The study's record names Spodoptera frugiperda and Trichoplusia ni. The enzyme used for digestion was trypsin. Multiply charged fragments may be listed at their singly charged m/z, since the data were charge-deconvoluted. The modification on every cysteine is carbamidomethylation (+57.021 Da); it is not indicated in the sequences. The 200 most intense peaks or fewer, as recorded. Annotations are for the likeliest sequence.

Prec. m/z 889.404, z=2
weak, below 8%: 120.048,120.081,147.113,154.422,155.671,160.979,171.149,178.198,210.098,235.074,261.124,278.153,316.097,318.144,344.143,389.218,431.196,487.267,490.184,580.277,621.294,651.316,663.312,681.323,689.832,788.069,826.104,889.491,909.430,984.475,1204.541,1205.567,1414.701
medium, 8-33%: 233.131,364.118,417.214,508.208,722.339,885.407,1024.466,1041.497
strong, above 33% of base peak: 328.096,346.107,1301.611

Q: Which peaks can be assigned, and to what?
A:
ion	m/z
y11	1301.611
b3-H2O	346.107
b3	364.118
y9	1041.497
y7	885.407
y6	722.339
int PYGV	417.214
y9-NH3	1024.466
y4	508.208
int PYGVYT	681.323
y2	278.153
y10	1204.541
int PYG	318.144
y2-NH3	261.124
y12	1414.701
int PYGVY	580.277
y1	147.113
y8	984.475
int SM[Oxidation]	235.074
y11(2+)	651.316
y5	621.294
int IDD	344.143

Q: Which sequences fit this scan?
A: {"ESM[Oxidation]LPYGVYTIDDMK": "99%"}

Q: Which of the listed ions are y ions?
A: y1, y2, y4, y5, y6, y7, y8, y9, y10, y11 and y12.

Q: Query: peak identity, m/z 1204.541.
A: That peak, m/z 1204.541, is y10: the last 10 residues (YGVYTIDDMK), charge 1+.

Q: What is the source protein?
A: General transcription and DNA repair factor IIH helicase subunit XPD (LOC113493797, A0A7E5VH90, Trichoplusia ni), residues 167 to 181.

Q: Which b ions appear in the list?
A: b3.